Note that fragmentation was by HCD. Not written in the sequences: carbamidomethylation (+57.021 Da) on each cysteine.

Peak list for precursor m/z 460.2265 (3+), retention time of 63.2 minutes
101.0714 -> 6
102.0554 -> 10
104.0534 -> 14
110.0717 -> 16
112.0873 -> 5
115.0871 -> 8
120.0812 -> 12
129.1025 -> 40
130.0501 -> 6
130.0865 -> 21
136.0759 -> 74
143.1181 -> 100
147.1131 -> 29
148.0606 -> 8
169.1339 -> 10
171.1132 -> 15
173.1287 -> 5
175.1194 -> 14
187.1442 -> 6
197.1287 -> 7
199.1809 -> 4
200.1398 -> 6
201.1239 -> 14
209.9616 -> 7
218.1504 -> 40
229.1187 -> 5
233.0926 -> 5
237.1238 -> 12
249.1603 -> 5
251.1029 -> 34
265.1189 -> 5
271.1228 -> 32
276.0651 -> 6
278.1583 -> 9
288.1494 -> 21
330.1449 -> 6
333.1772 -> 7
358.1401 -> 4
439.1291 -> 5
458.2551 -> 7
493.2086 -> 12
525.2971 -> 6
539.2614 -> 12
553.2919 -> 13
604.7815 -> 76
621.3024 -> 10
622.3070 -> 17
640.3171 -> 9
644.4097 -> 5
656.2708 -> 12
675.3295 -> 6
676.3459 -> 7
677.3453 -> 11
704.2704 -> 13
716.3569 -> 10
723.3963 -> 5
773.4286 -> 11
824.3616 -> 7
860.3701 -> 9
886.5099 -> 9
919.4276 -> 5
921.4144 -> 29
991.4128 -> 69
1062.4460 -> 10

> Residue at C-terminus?
That is lysine (K).

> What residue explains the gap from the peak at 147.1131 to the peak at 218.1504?
Gap of 71.0373 observed, consistent with residue mass 71.0371 for alanine (A).

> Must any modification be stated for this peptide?
The answer is no.

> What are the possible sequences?
GLMRPPAYCDAK, secure, 99%

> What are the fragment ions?
143.1181: a2
604.7815: y10++
136.0759: Imm-Y
129.1025: y1-H2O
218.1504: y2
147.1131: y1
921.4144: y8
288.1494: int. MR
130.0865: y1-NH3
171.1132: b2
104.0534: Imm-M
201.1239: y2-NH3
704.2704: int. PPAYCD
656.2708: y5
539.2614: y9++
493.2086: y4
278.1583: b5++
458.2551: b4
333.1772: y3
824.3616: y7
200.1398: y2-H2O
276.0651: int. CD
723.3963: b7
112.0873: Imm-R-NH3
439.1291: int. YCD